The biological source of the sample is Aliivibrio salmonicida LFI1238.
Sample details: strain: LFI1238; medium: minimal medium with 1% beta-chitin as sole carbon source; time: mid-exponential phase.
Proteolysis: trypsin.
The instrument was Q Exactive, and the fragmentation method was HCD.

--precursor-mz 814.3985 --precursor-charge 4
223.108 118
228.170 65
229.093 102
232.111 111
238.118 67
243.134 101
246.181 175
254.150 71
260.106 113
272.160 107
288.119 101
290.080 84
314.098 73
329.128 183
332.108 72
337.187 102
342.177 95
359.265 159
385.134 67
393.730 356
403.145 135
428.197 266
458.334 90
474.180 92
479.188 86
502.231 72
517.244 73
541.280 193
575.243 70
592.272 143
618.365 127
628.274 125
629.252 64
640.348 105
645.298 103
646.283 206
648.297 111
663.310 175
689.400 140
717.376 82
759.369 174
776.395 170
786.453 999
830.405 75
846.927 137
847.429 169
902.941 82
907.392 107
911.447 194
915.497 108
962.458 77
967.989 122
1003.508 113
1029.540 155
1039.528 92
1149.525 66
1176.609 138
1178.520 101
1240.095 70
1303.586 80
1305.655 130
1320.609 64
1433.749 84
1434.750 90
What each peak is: 246.181 is y2, 359.265 is y3, 458.334 is y4, 618.365 is y5, 689.400 is y6, 786.453 is y7, 393.730 is y7++, 915.497 is y8, 1029.540 is y9, 1176.609 is y10, 1305.655 is y11, 1433.749 is y12, 717.376 is y12++, 846.927 is y14++, 911.447 is y15++, 967.989 is y16++, 1003.508 is y17++, 1240.095 is y22++, 272.160 is b3, 663.310 is b6, 776.395 is b7, 847.429 is b8, 962.458 is b9, 1320.609 is b13, 228.170 is y2-H2O, 902.941 is y15-NH3++, 254.150 is b3-H2O, 645.298 is b6-H2O, 646.283 is b6-NH3, 759.369 is b7-NH3, 830.405 is b8-NH3, 1303.586 is b13-NH3, 229.093 is int(NN), 232.111 is int(C(+57.02)V-CO), 243.134 is int(LE), 260.106 is int(C(+57.02)V), 288.119 is int(ADT), 290.080 is int(EC(+57.02)), 314.098 is int(DTD-H2O), 329.128 is int(PAC(+57.02)), 332.108 is int(DTD), 342.177 is int(NNI), 403.145 is int(ADTD), 428.197 is int(PAC(+57.02)V), 479.188 is int(SYNN), 502.231 is int(LEC(+57.02)V), 517.244 is int(EC(+57.02)VK), 541.280 is int(PAC(+57.02)VI), 640.348 is int(PAC(+57.02)VIV), 1434.750 is y12 isotope
Assignment: ALSYNNIADTDAALEC(+57.02)VKEFNEPAC(+57.02)VIVK
Certainty: 0.99
Alternative assignments: none found
Mods: carbamidomethylation on C16 and carbamidomethylation on C25
Theoretical neutral mass: 3253.5635 Da
Precursor error: +0.4 ppm
Explained intensity: 84%
Cleavages seen: 20 of 28
Residues the ladder does not order: A1-S3, Y4-N6, T10-A12, C16-V17, V28-K29